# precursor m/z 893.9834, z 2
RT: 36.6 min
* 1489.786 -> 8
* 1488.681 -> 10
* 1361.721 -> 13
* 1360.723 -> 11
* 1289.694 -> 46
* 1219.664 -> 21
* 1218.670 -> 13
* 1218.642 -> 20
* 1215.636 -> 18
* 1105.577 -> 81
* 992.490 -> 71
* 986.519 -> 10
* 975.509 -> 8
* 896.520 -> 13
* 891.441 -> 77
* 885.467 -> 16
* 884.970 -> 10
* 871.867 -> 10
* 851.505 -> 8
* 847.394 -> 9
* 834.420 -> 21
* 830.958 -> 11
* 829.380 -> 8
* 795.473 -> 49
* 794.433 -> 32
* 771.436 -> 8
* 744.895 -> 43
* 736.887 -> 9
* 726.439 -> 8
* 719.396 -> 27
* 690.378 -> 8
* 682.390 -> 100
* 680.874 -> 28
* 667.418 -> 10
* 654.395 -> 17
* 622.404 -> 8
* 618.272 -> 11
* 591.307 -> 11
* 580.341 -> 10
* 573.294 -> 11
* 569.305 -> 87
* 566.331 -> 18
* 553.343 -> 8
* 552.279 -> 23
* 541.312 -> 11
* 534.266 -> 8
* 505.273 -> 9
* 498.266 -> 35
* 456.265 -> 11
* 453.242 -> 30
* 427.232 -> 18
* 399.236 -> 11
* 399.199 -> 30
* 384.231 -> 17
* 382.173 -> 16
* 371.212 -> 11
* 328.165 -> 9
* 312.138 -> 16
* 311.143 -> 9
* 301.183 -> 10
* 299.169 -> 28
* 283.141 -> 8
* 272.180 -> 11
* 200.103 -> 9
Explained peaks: y5 = 591.307 | y6 = 719.396 | y7 = 834.420 | y8 = 891.441 | y9 = 992.490 | y10 = 1105.577 | y11 = 1218.670 | y12 = 1289.694 | y13 = 1360.723 | y13++ = 680.874 | y14++ = 744.895 | y15++ = 794.433 | b3 = 200.103 | b4 = 299.169 | b5 = 427.232 | b6 = 498.266 | b7 = 569.305 | b8 = 682.390 | b9 = 795.473 | b10 = 896.520 | y5-H2O = 573.294 | b7-NH3 = 552.279 | a5 = 399.236 | a7 = 541.312 | a8 = 654.395 | parent-H2O++ = 884.970 | parent-NH3++ = 885.467 | y13 isotope = 1361.721
Best match: GAAVQAAILTGDKSEEVK (confidence 0.99)
Modified residues: none | Calculated monoisotopic mass: 1785.9472 Da | Precursor mass error: +2.8 ppm | Explained intensity: 68% | Precursor neutral mass: 1785.952 Da | Stretches of unproven order: G1-A3, S14-K18

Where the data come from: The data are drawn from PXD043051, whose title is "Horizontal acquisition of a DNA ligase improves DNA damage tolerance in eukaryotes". Species: Adineta vaga. Sample conditions: material: whole animal soluble protein extract. The digestion used trypsin. Tandem mass spectra were obtained on timsTOF Pro.